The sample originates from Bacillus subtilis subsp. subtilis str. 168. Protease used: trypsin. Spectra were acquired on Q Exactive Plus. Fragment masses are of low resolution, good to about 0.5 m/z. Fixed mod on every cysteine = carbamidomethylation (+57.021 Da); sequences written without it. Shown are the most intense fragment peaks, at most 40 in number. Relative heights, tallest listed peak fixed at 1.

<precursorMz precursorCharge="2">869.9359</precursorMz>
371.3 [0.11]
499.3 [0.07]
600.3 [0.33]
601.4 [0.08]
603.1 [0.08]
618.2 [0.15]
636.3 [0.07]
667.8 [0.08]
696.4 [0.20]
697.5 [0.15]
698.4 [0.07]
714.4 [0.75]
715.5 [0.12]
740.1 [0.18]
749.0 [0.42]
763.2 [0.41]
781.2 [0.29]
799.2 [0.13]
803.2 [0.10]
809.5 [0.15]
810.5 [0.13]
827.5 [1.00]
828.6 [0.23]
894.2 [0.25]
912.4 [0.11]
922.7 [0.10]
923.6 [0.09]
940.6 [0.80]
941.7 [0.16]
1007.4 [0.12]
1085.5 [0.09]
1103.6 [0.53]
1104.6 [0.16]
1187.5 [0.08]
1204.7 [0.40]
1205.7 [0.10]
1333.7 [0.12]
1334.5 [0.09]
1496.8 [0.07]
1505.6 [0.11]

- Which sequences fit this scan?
  EIYETYIINTQHSK
Match probability: 0.99

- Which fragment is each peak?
  371.3: y3+ | 499.3: y4+ | 600.3: y5+ | 601.4: y5+ isotope | 603.1: y10++ | 618.2: b5-H2O+ | 636.3: b5+ | 696.4: y6-H2O+ | 714.4: y6+ | 715.5: y6+ isotope | 740.1: y12-H2O++ | 749.0: y12++ | 781.2: b6-H2O+ | 799.2: b6+ | 809.5: y7-H2O+ | 827.5: y7+ | 828.6: y7+ isotope | 912.4: b7+ | 940.6: y8+ | 941.7: y8+ isotope | 1007.4: b8-H2O+ | 1085.5: y9-H2O+ | 1103.6: y9+ | 1104.6: y9+ isotope | 1187.5: y10-NH3+ | 1204.7: y10+ | 1205.7: y10+ isotope | 1333.7: y11+ | 1334.5: y11+ isotope | 1496.8: y12+ | 1505.6: b12+